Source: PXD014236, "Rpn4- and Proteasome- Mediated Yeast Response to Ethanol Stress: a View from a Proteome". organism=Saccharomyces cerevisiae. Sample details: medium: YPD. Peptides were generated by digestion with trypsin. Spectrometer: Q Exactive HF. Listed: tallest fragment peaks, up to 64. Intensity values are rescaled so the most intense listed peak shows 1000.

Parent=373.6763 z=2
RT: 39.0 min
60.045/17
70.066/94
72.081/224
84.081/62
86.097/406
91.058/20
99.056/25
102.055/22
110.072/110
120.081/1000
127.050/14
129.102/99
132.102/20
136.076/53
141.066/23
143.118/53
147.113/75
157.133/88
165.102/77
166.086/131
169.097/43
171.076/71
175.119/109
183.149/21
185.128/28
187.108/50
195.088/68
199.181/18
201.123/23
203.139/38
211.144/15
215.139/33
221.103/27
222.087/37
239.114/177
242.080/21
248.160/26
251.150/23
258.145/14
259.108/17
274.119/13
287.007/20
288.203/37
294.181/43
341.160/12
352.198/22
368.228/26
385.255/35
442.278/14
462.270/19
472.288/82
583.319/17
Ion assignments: nothing assigned
Hits: no reliable match